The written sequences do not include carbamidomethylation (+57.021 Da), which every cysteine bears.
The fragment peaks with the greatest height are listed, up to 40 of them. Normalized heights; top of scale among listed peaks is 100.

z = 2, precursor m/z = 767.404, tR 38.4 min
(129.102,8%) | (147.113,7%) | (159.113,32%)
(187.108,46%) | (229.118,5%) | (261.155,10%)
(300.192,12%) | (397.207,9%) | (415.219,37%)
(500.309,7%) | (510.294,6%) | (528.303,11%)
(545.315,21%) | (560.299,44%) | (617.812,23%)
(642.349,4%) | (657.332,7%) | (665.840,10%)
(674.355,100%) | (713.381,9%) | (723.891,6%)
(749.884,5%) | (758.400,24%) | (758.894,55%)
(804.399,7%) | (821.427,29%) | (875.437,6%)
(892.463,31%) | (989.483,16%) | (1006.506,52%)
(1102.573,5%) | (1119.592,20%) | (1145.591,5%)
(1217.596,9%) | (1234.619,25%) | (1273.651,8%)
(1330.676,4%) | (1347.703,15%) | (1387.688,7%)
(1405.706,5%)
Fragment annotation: 147.113 -> y1, 261.155 -> y2, 545.315 -> y4, 674.355 -> y5, 821.427 -> y6, 892.463 -> y7, 1006.506 -> y8, 1119.592 -> y9, 560.299 -> y9++, 1234.619 -> y10, 617.812 -> y10++, 1347.703 -> y11, 723.891 -> y12++, 187.108 -> b2, 300.192 -> b3, 415.219 -> b4, 528.303 -> b5, 642.349 -> b6, 713.381 -> b7, 1145.591 -> b10, 1273.651 -> b11, 1387.688 -> b12, 129.102 -> y1-H2O, 657.332 -> y5-NH3, 804.399 -> y6-NH3, 875.437 -> y7-NH3, 1102.573 -> y9-NH3, 1217.596 -> y10-NH3, 1330.676 -> y11-NH3, 665.840 -> y11-NH3++, 397.207 -> b4-H2O, 510.294 -> b5-H2O, 159.113 -> a2, 500.309 -> a5, 758.400 -> p-H2O++, 758.894 -> p-NH3++, 229.118 -> internal LD
Candidate: SVLDLNAFERQNK, probability 99%
Mods: none
Chemical formula: C66H108N20O22
Explained intensity: 96%
Bond coverage: 12 of 12
Neutral mass: 1532.793 Da
Order not fixed by the main ion series: none

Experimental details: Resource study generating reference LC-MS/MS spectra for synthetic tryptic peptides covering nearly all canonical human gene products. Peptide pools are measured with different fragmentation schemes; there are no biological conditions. Sample conditions: run type: standard. Fragmentation = HCD. Source: synthetic peptides.